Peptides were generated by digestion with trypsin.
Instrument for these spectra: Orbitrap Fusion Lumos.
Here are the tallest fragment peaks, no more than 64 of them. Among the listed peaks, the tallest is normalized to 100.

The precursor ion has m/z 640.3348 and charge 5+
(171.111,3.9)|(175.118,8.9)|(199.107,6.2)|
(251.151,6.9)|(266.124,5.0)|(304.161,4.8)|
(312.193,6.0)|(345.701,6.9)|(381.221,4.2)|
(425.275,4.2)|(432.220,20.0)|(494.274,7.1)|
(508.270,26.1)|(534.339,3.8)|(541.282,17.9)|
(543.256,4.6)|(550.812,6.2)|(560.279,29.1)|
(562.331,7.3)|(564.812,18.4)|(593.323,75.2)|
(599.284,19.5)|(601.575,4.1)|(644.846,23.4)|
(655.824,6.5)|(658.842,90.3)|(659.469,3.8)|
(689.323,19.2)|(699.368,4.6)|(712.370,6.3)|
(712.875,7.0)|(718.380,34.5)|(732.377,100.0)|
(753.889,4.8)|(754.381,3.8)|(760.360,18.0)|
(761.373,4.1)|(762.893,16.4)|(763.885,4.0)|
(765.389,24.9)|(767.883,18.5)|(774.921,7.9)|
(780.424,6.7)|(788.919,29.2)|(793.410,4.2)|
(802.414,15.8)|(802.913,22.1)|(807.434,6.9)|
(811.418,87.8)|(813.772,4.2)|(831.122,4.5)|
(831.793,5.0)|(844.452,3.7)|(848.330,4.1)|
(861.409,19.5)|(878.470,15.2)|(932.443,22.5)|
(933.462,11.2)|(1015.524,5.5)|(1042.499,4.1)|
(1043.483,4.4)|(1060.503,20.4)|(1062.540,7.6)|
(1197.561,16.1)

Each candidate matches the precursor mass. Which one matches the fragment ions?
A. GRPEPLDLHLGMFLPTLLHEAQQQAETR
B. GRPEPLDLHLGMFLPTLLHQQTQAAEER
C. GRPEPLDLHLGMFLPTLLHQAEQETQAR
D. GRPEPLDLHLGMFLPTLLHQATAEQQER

Option D: GRPEPLDLHLGMFLPTLLHQATAEQQER.

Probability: 99%
Peaks accounted for: {"b13++": 732.377, "b12++": 658.842, "y14++": 811.418, "b11++": 593.323, "b14++": 788.919, "y4+": 560.279, "b9++": 508.270, "b7+": 765.389, "y8+": 932.443, "y14-NH3++": 802.913, "y9+": 1060.503, "y3+": 432.220, "y10++": 599.284, "y7+": 861.409, "y5+": 689.323, "b10++": 564.812, "y6+": 760.360, "y14+++": 541.282, "y13++": 762.893, "y10+": 1197.561, "y14-H2O++": 802.414, "b8+": 878.470, "y1+": 175.118, "internal-PTLLH": 562.331, "y12++ 13C": 712.875, "internal-LH": 251.151, "y11++": 655.824, "y12++": 712.370, "internal-PT": 199.107, "internal-LPT": 312.193, "b9+": 1015.524, "internal-HQ": 266.124, "y13-H2O++": 753.889, "y2+": 304.161, "y4-NH3+": 543.256, "y9-NH3+": 1043.483, "internal-LPTL": 425.275, "y9-H2O+": 1042.499, "internal-LG": 171.111, "y13-NH3++": 754.381}